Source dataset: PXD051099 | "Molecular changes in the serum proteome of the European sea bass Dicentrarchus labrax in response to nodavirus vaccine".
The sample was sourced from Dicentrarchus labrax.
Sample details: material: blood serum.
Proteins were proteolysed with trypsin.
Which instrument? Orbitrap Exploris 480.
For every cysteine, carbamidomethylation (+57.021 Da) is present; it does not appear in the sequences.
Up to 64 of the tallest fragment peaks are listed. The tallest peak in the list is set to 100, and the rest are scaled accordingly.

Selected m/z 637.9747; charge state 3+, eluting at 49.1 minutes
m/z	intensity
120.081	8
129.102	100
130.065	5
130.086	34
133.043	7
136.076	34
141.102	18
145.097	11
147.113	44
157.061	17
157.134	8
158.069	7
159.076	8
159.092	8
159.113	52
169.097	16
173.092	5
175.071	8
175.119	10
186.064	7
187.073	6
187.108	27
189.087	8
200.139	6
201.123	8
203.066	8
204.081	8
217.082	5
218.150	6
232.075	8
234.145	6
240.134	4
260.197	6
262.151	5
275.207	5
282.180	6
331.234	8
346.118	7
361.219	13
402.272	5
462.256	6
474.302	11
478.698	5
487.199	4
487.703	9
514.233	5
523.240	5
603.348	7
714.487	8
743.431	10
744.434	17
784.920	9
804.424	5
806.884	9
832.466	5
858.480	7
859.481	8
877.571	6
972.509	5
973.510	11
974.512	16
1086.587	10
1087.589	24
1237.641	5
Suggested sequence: DAISCQGDSGGSLFLEKK
P(correct): 0.90
Modifications: only the fixed ones
Mass error: -1.1 ppm
Share of listed intensity explained: 29%
Backbone bonds with an ion: 5 of 17
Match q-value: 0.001
Protein match: C3/C5 convertase (si:ch1073-280e3.1, A0A8C4IF69)
Protein positions: 733-750
Taxon: Dicentrarchus labrax
Neutral mass: 1910.902 Da
Annotated peaks: 129.102 -> y1-H2O, 147.113 -> y1, 130.086 -> y1-NH3, 806.884 -> y15^2+, 120.081 -> imm. F, 159.076 -> a2, 133.043 -> imm. C(cam), 187.073 -> b2, 275.207 -> y2, 1237.641 -> y12